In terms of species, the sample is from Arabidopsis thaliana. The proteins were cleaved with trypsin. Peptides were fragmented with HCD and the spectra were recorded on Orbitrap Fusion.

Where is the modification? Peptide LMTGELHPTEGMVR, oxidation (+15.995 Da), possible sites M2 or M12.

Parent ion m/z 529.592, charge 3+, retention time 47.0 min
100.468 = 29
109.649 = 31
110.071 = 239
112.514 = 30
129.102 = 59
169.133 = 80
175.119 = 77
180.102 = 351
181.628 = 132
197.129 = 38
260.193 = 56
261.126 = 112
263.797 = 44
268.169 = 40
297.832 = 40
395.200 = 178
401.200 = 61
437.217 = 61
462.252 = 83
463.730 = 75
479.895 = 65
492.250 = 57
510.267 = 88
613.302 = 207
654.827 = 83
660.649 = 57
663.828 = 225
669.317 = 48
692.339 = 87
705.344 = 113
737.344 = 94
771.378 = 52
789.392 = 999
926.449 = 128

ion(s): y11++ at 613.302, y12++ at 663.828 and y7 at 789.392 | fits: M2 | does not fit: M12. LM(+15.99)TGELHPTEGMVR, modified at M2.

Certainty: 0.99
Peak annotations: 175.119 y1 +R | 462.252 y4 +GMV | 692.339 y6 +TE | 789.392 y7 +P | 395.200 y7++ | 926.449 y8 +H | 463.730 y8++ | 613.302 y11++ +GEL | 663.828 y12++ +T | 737.344 y13++ +M(+15.99) | 261.126 b2 +LM(+15.99) | 771.378 y7-H2O | 654.827 y12-H2O++ | 705.344 y13-CH4SO++ | 197.129 b2-CH4SO | 401.200 internal TGEL | 437.217 internal GELH | 110.071 imm. H